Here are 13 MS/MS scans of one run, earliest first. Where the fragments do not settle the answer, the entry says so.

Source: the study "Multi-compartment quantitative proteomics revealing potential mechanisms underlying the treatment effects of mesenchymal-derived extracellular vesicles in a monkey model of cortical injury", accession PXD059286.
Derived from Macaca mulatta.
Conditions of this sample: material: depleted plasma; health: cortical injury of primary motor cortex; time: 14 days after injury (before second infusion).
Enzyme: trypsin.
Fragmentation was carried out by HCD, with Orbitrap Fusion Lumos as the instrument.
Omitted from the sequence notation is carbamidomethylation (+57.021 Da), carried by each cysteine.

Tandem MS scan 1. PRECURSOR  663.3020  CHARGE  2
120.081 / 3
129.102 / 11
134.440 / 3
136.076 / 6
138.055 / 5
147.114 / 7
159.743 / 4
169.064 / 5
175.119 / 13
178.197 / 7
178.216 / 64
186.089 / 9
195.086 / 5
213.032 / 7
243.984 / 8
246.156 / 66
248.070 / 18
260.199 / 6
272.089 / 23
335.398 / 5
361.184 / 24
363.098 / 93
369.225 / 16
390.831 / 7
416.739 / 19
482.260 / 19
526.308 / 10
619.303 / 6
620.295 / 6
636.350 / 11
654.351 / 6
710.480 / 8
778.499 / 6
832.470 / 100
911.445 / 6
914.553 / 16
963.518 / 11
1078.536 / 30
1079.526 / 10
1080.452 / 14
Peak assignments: y1 (175.119) | y2 (246.156) | y3 (361.184) | y5 (636.350) | y7 (832.470) | y7 2+ (416.739) | y8 (963.518) | y8 2+ (482.260) | y9 (1078.536) | b2 (248.070) | b3 (363.098) | b9 (1080.452) | imm. F (120.081)
Interpretation: SCDMPVFKN(deam)AR (confidence 0.99)
PTMs: deamidation on N9; Cleavages seen: 7 of 10; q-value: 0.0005

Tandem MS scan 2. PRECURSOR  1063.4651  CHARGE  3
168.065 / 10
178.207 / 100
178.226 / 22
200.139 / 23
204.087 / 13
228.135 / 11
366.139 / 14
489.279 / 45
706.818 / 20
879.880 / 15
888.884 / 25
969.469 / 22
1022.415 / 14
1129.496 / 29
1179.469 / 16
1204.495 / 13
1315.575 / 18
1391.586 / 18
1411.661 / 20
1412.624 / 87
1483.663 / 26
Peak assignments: y4 (489.279) | y8 (969.469) | y9 (1129.496) | y10 (1315.575) | y11 (1412.624) | y11 2+ (706.818) | y12 (1483.663) | b2 (228.135) | b15 2+ (888.884) | b15-H2O 2+ (879.880) | a2 (200.139)
Interpretation: NLDENYCRNPDGEKAPWCYTTN(deam)SQVR (confidence 0.90)
PTMs: deamidation on N22; Cleavages seen: 7 of 25; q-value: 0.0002

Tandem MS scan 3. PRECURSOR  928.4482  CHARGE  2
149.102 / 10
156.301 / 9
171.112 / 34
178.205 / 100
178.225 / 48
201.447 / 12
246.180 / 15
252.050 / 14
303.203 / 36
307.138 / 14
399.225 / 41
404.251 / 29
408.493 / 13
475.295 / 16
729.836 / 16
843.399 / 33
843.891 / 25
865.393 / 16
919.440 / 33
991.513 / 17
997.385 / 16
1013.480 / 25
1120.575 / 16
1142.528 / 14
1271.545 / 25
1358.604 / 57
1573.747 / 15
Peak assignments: y2 (246.180) | y3 (303.203) | y4 (404.251) | y5 (475.295) | y11 (1013.480) | y12 (1142.528) | y14 (1358.604) | b2 (171.112) | b4 (399.225) | b8 (843.399) | precursor-H2O 2+ (919.440)
Interpretation: AVLDVSEEGTEASAATGVK and a sodium ion in place of a proton (+21.982 Da), position not fixed by the fragments (confidence 0.90)

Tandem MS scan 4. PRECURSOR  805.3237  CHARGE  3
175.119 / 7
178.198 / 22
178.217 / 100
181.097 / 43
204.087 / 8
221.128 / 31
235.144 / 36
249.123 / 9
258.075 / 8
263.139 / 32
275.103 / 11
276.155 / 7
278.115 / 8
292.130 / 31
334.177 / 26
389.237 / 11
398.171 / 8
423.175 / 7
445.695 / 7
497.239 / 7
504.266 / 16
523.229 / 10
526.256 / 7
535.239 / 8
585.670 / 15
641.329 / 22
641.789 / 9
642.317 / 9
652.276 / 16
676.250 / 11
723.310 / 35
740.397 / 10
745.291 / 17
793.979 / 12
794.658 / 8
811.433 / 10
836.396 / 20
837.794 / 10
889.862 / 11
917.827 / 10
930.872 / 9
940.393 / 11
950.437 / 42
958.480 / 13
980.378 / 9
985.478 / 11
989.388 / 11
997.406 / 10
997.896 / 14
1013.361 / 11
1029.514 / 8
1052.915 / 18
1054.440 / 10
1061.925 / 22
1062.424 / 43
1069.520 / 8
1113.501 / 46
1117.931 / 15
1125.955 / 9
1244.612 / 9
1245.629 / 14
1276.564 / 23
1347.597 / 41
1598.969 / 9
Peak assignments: y2 (276.155) | y3 (389.237) | y4 (504.266) | y5 (641.329) | y6 (740.397) | y7 (811.433) | y12 (1244.612) | y18 2+ (997.406) | y19 2+ (1061.925) | y20 2+ (1125.955) | b2 (292.130) | b18 2+ (1013.361) | y19-H2O 2+ (1052.915) | b2-NH3 (275.103) | y19 2+ iso1 (1062.424)
Interpretation: YQEDTCYGDAGSAFAVHDLEK with a calcium ion in place of two protons (+37.947 Da) (unlocalised) (confidence 0.90)

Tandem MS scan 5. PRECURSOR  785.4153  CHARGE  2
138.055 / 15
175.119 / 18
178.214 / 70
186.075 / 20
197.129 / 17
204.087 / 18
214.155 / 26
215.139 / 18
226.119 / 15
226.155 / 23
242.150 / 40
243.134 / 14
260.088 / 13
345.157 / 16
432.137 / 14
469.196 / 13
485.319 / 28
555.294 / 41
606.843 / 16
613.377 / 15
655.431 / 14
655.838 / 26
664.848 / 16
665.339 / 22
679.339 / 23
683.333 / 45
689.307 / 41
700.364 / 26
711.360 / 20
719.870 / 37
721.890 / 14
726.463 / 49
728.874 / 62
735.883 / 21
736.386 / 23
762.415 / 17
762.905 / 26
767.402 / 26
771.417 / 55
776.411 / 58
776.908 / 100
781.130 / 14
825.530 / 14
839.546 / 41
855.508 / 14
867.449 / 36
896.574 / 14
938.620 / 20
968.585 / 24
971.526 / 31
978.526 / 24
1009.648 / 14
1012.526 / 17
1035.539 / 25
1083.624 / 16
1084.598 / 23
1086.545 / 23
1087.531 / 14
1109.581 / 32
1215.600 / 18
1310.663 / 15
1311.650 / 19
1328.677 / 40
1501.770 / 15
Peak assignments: y4 (485.319) | y6 (655.431) | y10 (971.526) | y11 (1086.545) | y12 (1215.600) | y13 (1328.677) | y13 2+ (664.848) | y14 2+ (728.874) | b2 (242.150) | y13-H2O (1310.663) | y13-NH3 (1311.650) | y13-H2O 2+ (655.838) | y14-H2O 2+ (719.870) | a2 (214.155) | precursor-H2O 2+ (776.411) | precursor-NH3 2+ (776.908) | internal DGS (260.088)
Interpretation: IQIEDGSGDAVLS(-h2o)RK (confidence 0.80)

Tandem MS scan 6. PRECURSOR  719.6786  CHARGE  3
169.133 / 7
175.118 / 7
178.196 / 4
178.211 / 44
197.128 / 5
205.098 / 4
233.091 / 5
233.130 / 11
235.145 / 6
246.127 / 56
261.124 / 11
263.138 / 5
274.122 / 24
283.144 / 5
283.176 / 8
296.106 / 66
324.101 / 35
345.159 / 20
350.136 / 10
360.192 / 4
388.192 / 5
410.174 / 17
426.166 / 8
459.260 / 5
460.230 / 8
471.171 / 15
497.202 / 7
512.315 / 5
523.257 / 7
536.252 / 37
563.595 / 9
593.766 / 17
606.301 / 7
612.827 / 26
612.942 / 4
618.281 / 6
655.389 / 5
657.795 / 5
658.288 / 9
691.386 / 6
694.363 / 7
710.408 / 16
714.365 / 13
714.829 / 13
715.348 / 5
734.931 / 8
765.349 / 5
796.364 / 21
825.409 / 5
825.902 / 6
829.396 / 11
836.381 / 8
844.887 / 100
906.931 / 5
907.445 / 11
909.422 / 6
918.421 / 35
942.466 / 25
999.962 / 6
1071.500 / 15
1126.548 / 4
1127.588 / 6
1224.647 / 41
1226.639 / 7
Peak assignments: y1 (175.118) | y5 (714.365) | y6 (829.396) | y7 (942.466) | y9 (1127.588) | y10 (1224.647) | y10 2+ (612.827) | y11 2+ (694.363) | y13 2+ (825.409) | y14 2+ (906.931) | b2 (274.122) | b3 (345.159) | y3-H2O (460.230) | a2 (246.127) | internal PGK (283.176) | internal AYD (350.136) | internal YDF (426.166) | internal AYDF (497.202)
Interpretation: CLAYDFYPGKIDVHW(ox)TR (confidence 0.70)

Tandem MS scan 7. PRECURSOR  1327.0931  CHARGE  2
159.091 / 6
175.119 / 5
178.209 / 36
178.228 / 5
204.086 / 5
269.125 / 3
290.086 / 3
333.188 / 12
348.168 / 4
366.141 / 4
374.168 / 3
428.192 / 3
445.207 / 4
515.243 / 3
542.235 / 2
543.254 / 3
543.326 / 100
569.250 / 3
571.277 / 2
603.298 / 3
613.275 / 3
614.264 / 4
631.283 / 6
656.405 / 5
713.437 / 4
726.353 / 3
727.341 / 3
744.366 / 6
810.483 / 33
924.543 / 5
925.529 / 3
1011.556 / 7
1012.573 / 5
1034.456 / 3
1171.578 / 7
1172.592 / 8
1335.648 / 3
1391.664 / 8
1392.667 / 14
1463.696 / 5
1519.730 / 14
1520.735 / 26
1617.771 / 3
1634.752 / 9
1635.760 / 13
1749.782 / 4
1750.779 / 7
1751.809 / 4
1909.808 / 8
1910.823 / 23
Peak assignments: y1 (175.119) | y3 (333.188) | y5 (543.326) | y6 (656.405) | y7 (713.437) | y8 (810.483) | y10 (1011.556) | y11 (1171.578) | y13 (1391.664) | y15 (1519.730) | y16 (1634.752) | y17 (1749.782) | y18 (1909.808) | b6 (631.283) | b7 (744.366) | b5-H2O (542.235) | b6-H2O (613.275) | b6-NH3 (614.264) | b7-H2O (726.353) | b7-NH3 (727.341) | internal NPG (269.125) | internal SGQT (374.168) | imm. W (159.091) | y15 iso1 (1520.735) | y16 iso1 (1635.760) | y17 iso1 (1750.779)
Interpretation: WSGQTAICDN(deam)GAGYCSNPGIPIGTR (confidence 0.75)

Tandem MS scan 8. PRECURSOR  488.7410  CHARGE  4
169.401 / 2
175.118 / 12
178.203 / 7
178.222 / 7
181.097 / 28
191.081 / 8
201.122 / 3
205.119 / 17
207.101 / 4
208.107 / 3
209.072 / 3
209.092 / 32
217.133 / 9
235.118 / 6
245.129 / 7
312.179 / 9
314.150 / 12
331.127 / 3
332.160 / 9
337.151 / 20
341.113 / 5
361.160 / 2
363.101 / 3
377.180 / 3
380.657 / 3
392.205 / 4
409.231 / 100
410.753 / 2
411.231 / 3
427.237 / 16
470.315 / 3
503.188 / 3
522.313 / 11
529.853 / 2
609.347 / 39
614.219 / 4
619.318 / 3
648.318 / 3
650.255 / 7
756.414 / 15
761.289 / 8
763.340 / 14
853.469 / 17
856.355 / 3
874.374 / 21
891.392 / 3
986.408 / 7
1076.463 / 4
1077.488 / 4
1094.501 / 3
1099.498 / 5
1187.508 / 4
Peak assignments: y1 (175.118) | y2 (312.179) | y3 (409.231) | y3 2+ (205.119) | y4 (522.313) | y5 (609.347) | y6 (756.414) | y7 (853.469) | y7 2+ (427.237) | b2 (209.092) | b3 (337.151) | b8 (986.408) | y3-NH3 (392.205) | b2-H2O (191.081) | a2 (181.097) | internal SL (201.122) | internal PF-CO (217.133) | internal PH (235.118) | internal PF (245.129) | internal PFS-H2O (314.150) | internal QDS (331.127) | internal PFS (332.160) | internal DSYH (503.188)
Interpretation: (pyro)-EPQDSYHFLPFSLPHR (confidence 0.70)

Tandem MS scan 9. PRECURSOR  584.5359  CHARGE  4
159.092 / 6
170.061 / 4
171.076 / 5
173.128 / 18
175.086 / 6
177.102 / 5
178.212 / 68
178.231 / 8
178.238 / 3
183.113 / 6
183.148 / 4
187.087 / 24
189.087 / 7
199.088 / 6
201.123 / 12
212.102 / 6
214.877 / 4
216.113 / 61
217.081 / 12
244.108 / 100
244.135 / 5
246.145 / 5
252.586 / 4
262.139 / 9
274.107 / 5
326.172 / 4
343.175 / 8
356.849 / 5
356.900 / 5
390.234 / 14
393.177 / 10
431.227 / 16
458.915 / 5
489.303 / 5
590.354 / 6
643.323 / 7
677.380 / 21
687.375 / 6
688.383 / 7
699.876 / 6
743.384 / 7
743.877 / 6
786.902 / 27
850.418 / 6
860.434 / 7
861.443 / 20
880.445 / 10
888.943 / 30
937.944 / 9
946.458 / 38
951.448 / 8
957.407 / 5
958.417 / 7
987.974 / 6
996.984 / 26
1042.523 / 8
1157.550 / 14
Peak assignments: y2 (262.139) | y3 (390.234) | y4 (489.303) | y5 (590.354) | y6 (677.380) | y8 (1042.523) | y9 (1157.550) | y10 2+ (643.323) | y11 2+ (699.876) | y12 2+ (743.384) | y13 2+ (786.902) | y14 2+ (860.434) | y15 2+ (888.943) | y16 2+ (946.458) | y17 2+ (996.984) | b2 (244.108) | b3 (343.175) | y7-H2O (861.443) | y7-H2O 2+ (431.227) | y16-NH3 2+ (937.944) | y17-H2O 2+ (987.974) | a2 (216.113) | internal ST-H2O (171.076) | internal VT-CO (173.128) | internal VT-H2O (183.113) | internal ST (189.087) | internal VT (201.123) | internal TD (217.081) | imm. W (159.092)
Interpretation: GWVTDGFSSLKDYW(ox)STVKDK (confidence 0.75)

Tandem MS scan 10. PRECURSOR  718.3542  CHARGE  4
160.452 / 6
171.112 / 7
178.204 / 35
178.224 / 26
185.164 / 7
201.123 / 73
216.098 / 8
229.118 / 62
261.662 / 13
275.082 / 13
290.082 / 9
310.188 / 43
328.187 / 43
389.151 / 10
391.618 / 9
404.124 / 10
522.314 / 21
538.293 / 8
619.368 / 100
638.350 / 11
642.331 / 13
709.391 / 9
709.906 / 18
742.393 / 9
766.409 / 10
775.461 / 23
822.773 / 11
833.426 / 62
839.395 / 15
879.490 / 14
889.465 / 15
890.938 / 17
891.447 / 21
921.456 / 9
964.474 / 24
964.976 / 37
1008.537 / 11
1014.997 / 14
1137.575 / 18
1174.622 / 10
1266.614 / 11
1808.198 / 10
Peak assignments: y4 (522.314) | y4 2+ (261.662) | y5 (619.368) | y5 2+ (310.188) | y7 (775.461) | y11 (1174.622) | y15 2+ (833.426) | y16 2+ (890.938) | y17 2+ (964.474) | b2 (229.118) | b3 (328.187) | b5-NH3 (538.293) | a2 (201.123) | internal NC (275.082) | internal CE (290.082) | internal CEV (389.151) | internal NCE (404.124) | y16 2+ iso1 (891.447) | y17 2+ iso1 (964.976)
Interpretation: DLVINCEVFDPQEHGNIN(deam)GVPPHLR (confidence 0.70) / DLVINCEVFDPQEHGN(deam)INGVPPHLR (confidence 0.15)

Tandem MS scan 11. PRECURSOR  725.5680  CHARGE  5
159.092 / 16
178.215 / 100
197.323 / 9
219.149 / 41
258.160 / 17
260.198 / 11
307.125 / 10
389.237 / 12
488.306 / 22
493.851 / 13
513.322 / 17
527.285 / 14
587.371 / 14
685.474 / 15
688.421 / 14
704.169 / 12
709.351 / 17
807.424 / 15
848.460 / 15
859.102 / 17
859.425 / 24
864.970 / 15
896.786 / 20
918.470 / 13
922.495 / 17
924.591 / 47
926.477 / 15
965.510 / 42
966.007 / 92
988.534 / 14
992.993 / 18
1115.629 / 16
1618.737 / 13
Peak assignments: y2 (260.198) | y3 (389.237) | y4 (488.306) | y5 (587.371) | y6 (688.421) | y7 (848.460) | y16 2+ (992.993) | b4 (513.322) | b21 3+ (859.102) | b22 3+ (896.786) | y8-NH3 (918.470) | a2 (258.160) | imm. W (159.092)
Interpretation: WVKVPMMSLQHVTTPYFRDEELSCTVVELK via the M+1 peak (confidence 0.90)
PTMs: only the fixed ones; Cleavages seen: 10 of 29; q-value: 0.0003

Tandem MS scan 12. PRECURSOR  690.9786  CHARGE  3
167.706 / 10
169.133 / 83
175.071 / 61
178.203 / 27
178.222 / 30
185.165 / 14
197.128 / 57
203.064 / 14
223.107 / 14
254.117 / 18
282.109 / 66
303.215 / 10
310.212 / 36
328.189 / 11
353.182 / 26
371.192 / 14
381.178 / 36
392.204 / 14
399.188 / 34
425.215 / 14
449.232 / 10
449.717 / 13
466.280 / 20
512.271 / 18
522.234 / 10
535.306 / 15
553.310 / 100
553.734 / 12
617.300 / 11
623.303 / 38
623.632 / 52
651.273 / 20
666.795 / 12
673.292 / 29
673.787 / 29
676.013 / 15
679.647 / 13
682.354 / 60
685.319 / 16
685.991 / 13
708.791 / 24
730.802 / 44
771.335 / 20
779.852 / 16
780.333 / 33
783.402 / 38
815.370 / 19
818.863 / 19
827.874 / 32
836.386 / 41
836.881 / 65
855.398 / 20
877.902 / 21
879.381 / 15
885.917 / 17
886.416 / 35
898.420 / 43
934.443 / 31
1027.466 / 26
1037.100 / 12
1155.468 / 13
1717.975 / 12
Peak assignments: y2 (303.215) | y3 (466.280) | y4 (553.310) | y5 (682.354) | y6 (783.402) | y6 2+ (392.204) | y7 (898.420) | y7 2+ (449.717) | y10 2+ (673.292) | y11 2+ (730.802) | y12 2+ (780.333) | y13 2+ (836.881) | y14 2+ (886.416) | y15 3+ (623.632) | b2 (203.064) | b4 (399.188) | b5 (512.271) | y4-H2O (535.306) | y12-H2O 2+ (771.335) | y13-H2O 2+ (827.874) | y14-NH3 2+ (877.902) | b3-H2O (282.109) | b4-H2O (381.178) | a2 (175.071) | a4 (371.192) | internal PV-CO (169.133) | internal PV (197.128) | internal PVL (310.212) | internal LVD (328.189)
Interpretation: DSPVLVDFFEDTESYRK and an aluminium ion in place of three protons (+23.958 Da), position not fixed by the fragments (confidence 0.90)

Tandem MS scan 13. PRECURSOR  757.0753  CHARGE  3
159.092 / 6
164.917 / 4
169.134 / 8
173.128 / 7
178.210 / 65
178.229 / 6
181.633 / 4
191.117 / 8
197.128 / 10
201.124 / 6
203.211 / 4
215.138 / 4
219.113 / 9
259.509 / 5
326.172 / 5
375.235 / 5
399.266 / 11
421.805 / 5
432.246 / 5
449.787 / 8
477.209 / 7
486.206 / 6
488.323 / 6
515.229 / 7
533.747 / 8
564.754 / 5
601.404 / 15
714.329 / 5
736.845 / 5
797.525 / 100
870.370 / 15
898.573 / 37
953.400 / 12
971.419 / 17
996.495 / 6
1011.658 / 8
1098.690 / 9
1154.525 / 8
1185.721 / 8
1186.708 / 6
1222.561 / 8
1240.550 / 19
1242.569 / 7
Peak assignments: y3 (375.235) | y4 (488.323) | y5 (601.404) | y7 (797.525) | y7 2+ (399.266) | y8 (898.573) | y8 2+ (449.787) | y9 (1011.658) | y10 (1098.690) | y11 (1185.721) | b2 (197.128) | b5 (515.229) | b8 (870.370) | b9 (971.419) | b9-H2O (953.400) | b12-H2O (1240.550) | a2 (169.134) | internal LS-CO (173.128) | internal LS (201.124) | internal TL (215.138)
Interpretation: VPTGCPEQ(deam)TLSSLTPVIILSR (confidence 0.90)
PTMs: deamidation on Q8; Cleavages seen: 12 of 20